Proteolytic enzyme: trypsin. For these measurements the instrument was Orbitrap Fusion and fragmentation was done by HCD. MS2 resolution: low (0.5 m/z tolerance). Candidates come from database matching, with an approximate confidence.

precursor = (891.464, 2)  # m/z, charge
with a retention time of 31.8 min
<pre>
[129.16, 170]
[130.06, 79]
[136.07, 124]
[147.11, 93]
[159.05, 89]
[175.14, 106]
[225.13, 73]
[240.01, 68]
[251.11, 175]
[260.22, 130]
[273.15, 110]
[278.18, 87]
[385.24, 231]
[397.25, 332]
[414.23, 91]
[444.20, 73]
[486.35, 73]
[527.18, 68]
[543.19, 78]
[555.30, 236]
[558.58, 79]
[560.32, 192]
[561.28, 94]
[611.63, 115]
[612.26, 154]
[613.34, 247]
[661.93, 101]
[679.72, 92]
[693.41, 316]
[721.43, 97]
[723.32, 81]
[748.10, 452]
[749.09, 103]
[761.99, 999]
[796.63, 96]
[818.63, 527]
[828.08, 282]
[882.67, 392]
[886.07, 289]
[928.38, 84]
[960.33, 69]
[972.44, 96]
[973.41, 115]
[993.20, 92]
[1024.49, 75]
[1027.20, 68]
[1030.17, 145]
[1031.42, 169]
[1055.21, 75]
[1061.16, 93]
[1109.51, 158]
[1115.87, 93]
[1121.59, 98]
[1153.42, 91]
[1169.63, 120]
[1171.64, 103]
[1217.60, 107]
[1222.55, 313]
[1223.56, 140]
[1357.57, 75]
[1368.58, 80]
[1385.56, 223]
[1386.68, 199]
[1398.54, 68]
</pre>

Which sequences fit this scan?
  RIDLDTEEHIYHLK (confidence 0.99)

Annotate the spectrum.
- 761.99: b12++
- 818.63: b13++
- 748.10: y12-H2O++
- 882.67: prec-H2O++
- 397.25: y3+
- 693.41: b11++
- 1222.55: b10+
- 613.34: b5+
- 555.30: b9++
- 385.24: b3+
- 1385.56: b11+
- 1386.68: b11+ isotope
- 560.32: y4+
- 129.16: a1+ or y1-H2O+
- 1109.51: b9+
- 1223.56: b10+ isotope
- 260.22: y2+
- 136.07: Y immonium
- 1169.63: y9+
- 972.44: b8+
- 561.28: y4+ isotope
- 147.11: y1+
- 1368.58: b11-NH3+
- 543.19: y4-NH3+

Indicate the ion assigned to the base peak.
Peak at m/z 761.99, assigned b12++: the first 12 residues (RIDLDTEEHIYH), charge 2+.